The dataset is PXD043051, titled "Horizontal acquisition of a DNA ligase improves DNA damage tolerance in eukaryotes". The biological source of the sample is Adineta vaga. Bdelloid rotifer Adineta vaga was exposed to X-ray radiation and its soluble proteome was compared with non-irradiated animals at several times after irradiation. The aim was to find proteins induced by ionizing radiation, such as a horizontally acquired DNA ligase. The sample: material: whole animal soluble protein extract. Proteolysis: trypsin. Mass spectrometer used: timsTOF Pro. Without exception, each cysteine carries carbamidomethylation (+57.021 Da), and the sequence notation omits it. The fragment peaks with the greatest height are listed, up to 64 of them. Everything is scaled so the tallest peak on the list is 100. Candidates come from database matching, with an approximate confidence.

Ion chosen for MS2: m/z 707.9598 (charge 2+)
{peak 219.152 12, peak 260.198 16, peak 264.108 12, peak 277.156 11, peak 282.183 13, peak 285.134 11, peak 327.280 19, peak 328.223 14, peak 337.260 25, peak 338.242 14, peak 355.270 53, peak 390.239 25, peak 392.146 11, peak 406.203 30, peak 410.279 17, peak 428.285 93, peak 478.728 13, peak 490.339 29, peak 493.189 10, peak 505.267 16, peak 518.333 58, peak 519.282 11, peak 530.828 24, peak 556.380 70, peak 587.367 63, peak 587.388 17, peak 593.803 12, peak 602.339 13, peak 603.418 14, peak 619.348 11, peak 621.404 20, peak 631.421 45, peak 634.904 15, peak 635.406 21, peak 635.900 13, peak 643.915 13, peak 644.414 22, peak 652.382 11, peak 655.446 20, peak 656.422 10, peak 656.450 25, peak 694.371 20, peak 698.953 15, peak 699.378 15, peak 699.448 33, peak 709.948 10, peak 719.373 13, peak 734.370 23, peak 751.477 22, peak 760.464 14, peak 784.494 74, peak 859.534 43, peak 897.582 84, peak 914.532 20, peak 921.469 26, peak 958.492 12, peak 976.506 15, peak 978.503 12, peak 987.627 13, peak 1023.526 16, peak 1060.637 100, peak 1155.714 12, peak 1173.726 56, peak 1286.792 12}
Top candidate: KLIYLEVKPALK, probability 99%
Calculated mass: 1413.8959 Da | Explained intensity: 71% | Cleavages seen: 10 of 11 | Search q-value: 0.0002 | Neutral mass: 1413.905 Da
Fragment ions: 260.198 = y2, 277.156 = int IY, 282.183 = int PAL, 327.280 = a3, 328.223 = y6++, 337.260 = b3-H2O, 338.242 = b3-NH3, 355.270 = b3, 390.239 = int LIY, 410.279 = y4-H2O, 428.285 = y4, 490.339 = a4, 505.267 = int YLEV, 518.333 = b4, 519.282 = int IYLE, 530.828 = y9++, 556.380 = y5, 587.367 = y10++, 631.421 = b5, 634.904 = b11++, 635.406 = y11-NH3++, 643.915 = y11++, 655.446 = y6, 698.953 = parent-H2O++, 699.448 = parent-NH3++, 760.464 = b6, 784.494 = y7, 859.534 = b7, 897.582 = y8, 987.627 = b8, 1060.637 = y9, 1155.714 = b10, 1173.726 = y10, 1286.792 = y11